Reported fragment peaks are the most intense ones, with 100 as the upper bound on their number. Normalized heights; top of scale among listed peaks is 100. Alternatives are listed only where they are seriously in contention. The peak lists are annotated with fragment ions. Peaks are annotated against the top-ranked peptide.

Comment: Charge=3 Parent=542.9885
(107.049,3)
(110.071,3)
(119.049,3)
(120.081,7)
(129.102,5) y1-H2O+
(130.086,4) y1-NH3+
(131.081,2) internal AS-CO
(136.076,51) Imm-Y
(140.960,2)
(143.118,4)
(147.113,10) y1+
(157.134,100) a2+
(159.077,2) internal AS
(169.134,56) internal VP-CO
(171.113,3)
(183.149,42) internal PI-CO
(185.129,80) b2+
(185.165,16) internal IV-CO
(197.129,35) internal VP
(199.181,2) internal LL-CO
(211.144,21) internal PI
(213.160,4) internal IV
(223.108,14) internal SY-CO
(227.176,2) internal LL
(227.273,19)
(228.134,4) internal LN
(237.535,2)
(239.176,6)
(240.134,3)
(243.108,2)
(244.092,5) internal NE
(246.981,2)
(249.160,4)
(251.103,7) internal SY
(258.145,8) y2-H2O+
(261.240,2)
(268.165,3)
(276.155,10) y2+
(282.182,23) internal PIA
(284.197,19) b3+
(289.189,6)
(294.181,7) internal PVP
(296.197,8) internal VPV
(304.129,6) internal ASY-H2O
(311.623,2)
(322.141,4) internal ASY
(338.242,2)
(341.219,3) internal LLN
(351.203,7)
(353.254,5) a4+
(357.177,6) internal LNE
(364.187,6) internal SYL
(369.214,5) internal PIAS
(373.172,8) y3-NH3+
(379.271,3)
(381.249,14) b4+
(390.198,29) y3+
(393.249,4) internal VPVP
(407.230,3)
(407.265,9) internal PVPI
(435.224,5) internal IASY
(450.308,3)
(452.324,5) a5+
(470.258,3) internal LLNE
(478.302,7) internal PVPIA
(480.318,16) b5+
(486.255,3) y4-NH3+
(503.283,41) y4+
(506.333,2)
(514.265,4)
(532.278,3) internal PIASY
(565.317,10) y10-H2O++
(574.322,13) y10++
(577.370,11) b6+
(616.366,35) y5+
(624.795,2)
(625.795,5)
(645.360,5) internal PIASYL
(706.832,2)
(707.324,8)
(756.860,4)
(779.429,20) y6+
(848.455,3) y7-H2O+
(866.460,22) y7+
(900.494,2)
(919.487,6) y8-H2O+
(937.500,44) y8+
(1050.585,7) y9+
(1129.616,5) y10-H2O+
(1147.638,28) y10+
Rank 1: AIVPVPIASYLLNEK
Estimated confidence: secure
PTMs: none; Chemical formula: C77H127N17O21; Calculated mass: 1625.9392 Da; Mass error: +2.7 ppm; Matched intensity: 88%; Cleavages seen: 13 of 14; Peptide ends: one end was not made by the enzyme

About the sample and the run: For digestion, trypsin was used. The data were collected using HCD fragmentation.